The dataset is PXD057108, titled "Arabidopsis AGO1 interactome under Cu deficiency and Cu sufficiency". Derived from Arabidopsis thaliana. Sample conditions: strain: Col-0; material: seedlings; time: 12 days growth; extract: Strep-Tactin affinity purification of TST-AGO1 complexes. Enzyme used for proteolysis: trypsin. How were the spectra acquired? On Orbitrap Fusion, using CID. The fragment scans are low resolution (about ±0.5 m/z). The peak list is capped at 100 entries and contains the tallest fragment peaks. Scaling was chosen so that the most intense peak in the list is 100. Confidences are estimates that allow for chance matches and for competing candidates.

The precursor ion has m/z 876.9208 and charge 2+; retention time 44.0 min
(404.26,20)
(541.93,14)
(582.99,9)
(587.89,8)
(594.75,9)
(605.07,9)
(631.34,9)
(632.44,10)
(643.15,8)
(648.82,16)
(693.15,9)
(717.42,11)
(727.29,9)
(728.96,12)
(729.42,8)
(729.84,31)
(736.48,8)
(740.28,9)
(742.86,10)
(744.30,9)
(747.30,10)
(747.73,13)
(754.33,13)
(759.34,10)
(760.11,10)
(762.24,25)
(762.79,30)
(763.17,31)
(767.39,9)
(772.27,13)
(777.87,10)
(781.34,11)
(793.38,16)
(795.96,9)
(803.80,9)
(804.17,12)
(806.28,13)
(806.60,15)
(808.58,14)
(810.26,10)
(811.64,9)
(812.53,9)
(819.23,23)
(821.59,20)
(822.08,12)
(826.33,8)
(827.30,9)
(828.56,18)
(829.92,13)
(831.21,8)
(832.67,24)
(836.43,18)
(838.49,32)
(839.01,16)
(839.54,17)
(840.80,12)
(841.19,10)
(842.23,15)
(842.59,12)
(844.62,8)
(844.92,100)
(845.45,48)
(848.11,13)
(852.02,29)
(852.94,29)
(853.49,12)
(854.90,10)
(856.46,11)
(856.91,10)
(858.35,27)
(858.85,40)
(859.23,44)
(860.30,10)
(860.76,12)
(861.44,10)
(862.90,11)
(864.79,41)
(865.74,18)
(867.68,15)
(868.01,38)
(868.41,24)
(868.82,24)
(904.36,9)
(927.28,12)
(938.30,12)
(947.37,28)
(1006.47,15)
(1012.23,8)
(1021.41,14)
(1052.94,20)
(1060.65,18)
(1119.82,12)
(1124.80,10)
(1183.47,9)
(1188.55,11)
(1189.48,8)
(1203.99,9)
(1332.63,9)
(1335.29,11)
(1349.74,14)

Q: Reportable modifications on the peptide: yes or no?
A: Yes, as follows: oxidation on M3.

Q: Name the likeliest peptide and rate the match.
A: NSM[Oxidation]SEKLAEDIDSAVK
Estimated probability: 0.99

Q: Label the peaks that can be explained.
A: y4 (404.26), y6 (632.44), y7 (747.30), y9 (947.37), y10 (1060.65), y11 (1188.55), b6 (693.15), b7 (806.28), b9 (1006.47), b12 (1349.74), precursor-H2O++ (868.01), y11 isotope (1189.48)

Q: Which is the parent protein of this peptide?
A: ATP-dependent zinc metalloprotease FTSH 2, chloroplastic (FTSH2, O80860), residues 608 to 623; the same sequence is also encoded elsewhere (other genes: 3).

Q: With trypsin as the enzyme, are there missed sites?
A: The enzyme failed to cut after K6, giving a count of 1.